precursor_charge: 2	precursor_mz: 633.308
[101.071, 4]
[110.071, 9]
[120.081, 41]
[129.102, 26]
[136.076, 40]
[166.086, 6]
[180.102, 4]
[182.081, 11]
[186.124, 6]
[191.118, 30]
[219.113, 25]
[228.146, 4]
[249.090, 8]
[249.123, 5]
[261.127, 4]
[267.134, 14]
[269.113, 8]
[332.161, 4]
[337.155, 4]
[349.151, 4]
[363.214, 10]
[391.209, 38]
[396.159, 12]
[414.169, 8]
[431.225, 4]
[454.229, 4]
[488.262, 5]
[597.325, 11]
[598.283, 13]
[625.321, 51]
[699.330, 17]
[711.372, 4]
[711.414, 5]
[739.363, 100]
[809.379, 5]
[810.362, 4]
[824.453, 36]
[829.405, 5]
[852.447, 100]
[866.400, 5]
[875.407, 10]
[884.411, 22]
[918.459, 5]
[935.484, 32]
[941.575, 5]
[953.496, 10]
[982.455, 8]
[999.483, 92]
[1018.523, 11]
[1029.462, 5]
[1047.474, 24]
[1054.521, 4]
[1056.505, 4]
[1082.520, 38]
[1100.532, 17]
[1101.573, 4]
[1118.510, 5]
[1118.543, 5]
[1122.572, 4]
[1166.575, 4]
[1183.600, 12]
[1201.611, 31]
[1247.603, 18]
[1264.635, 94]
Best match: RAYPHNLM[Oxidation]TF
Assignment confidence: 99%
Matched intensity: 61%
Taxon: Homo sapiens
Precursor neutral mass: 1264.601 Da
Peaks accounted for: immonium H (110.071) | immonium F (120.081) | immonium Y (136.076) | y1 (166.086) | b2 (228.146) | int. M[Oxidation]T (249.090) | y2-18 (249.123) | int. LM[Oxidation] (261.127) | y2 (267.134) | int. AYP (332.161) | a3 (363.214) | b3 (391.209) | y3-18 (396.159) | y3 (414.169) | b4 (488.262) | a5 (597.325) | b5 (625.321) | a6 (711.372) | b6 (739.363) | a7 (824.453) | b7 (852.447) | y7 (875.407) | b8-64 (935.484) | b8-17 (982.455) | b8 (999.483) | b9-18 (1082.520) | b9 (1100.532)
Apparently also in the isolation window: FAYGQTGSGKSY, charge 2, m/z 633.29; its peaks: y1 (182.081) | b2 (219.113) | y2 (269.113) | y4 (454.229) | y6 (598.283) | y7 (699.330) | y9 (884.411) | y10 (1047.474) | y11 (1118.510)

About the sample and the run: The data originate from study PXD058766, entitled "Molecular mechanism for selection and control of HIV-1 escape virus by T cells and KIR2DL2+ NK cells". Organisms in this study: Homo sapiens and Human immunodeficiency virus 1. Conditions of this sample: strain: CD4.221-C*12:02; material: B lymphoblastoid cells; treatment: HIV-1 NL4-3 PolV472A infection; genotype: virus Pol V472A mutant; time: 3 days post infection; extract: HLA class I peptides (W6/32 immunoprecipitation); fraction: odd fraction pool. No digest: the peptides were measured without adding a protease. Instrument used: Q Exactive HF.